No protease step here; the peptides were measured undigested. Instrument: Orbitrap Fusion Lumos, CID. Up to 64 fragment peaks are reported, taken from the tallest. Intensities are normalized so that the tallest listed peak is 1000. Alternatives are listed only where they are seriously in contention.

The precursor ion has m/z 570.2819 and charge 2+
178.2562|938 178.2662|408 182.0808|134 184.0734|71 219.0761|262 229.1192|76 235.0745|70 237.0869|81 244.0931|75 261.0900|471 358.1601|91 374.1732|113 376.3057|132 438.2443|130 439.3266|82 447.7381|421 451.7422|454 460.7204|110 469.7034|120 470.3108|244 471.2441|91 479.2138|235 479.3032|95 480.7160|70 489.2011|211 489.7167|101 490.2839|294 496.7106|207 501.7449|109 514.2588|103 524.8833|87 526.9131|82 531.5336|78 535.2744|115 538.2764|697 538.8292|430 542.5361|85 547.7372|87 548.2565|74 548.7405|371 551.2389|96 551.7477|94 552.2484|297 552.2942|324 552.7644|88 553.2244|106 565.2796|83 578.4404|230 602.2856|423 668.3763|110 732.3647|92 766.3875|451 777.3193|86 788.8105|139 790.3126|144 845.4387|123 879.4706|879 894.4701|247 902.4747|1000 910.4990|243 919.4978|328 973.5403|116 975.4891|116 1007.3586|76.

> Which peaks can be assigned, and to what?
538.2764 [y4], 766.3875 [y6], 879.4706 [y7], 261.0900 [b2], 374.1732 [b3], 489.2011 [b4], 602.2856 [b5], 358.1601 [int EID], 471.2441 [int EIDI]

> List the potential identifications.
MEIDIPHVW (confidence 0.99)

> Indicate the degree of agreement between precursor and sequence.
Calculation gives m/z 570.2813, hence an error of +1.0 ppm.

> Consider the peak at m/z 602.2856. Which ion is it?
m/z 602.2856 represents b5, namely the first 5 residues (MEIDI), charge 1+.